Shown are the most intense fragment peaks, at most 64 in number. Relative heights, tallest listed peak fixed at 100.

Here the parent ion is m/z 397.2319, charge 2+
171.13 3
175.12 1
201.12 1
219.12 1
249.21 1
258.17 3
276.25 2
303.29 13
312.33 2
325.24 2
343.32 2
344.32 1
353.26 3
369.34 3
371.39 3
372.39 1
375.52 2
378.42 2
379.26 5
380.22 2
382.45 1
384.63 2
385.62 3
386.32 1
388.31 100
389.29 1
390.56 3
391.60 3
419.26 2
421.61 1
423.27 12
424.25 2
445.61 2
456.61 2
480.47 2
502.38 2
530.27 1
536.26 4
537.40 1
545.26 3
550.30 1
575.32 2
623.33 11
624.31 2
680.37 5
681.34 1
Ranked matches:
1. LGSLFTR - 99%
Molecular formula: C36H60N10O10
Calculated mass: 792.4494 Da
Mass error: -0.2 ppm
Share of listed intensity explained: 74%
Order taken from the database: T6-R7
Peak assignments: y2 = 276.25, y3 = 423.27, y4 = 536.26, y5 = 623.33, y6 = 680.37, b2 = 171.13, b4 = 371.39, y5-H2O++ = 303.29, b4-H2O = 353.26, a4 = 343.32, precursor-H2O++ = 388.31, b4 13C = 372.39, y3 13C = 424.25, y4 13C = 537.40, y5 13C = 624.31, y6 13C = 681.34

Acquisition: The specimen is from Magallana gigas. Conditions of this sample: material: gill mitochondria; extract: phosphoprotein-enriched mitochondrial proteins. Proteins were cut into peptides with trypsin. The fragment scans are low resolution (about ±0.5 m/z).